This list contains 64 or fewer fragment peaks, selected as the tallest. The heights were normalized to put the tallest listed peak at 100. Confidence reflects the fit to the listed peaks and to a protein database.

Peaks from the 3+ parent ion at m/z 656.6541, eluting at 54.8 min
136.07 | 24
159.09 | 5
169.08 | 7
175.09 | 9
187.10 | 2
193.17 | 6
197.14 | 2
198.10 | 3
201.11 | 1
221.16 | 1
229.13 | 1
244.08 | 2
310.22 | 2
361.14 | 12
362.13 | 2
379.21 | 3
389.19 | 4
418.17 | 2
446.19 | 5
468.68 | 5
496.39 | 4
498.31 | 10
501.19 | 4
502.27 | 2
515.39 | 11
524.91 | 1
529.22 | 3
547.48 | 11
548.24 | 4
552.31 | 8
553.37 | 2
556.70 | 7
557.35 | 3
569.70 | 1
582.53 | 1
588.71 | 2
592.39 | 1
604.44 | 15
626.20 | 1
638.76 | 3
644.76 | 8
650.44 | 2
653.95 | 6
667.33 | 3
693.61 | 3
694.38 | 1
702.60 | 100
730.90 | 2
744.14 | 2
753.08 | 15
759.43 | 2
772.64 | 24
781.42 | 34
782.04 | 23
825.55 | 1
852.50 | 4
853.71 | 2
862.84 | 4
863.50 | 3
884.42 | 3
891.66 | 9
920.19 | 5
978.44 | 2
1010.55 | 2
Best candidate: EGGYGTPVLVGRDDVYDR (almost certain, 99%)
PTMs: none
Calculated mass: 1966.9385 Da
Matched intensity: 67%
Cleavages seen: 11 of 17
Stretches of unproven order: E1-G2, L9-V10, G11-D13, V15-D17
Peak labels:
136.07: imm. Y
159.09: a2
169.08: b2-H2O
175.09: y1
187.10: b2
244.08: b3
389.19: b4-H2O
446.19: b5-H2O
498.31: y8++
515.39: y14-H2O+++ or b11++
552.31: y4
553.37: y4 iso1
604.44: y10++
653.95: y11++
667.33: y5
702.60: y12++
753.08: y13++
772.64: y14-H2O++
781.42: y14++
862.84: y15++
891.66: y16++

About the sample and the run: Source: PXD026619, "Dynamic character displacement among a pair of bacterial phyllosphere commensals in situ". The study's record names Rhizobium sp. Leaf68 and Sphingomonas sp. Leaf257. Digestion: trypsin. The instrument was Orbitrap Fusion, and the fragmentation method was HCD. Fragment m/z values are accurate only to about 0.5.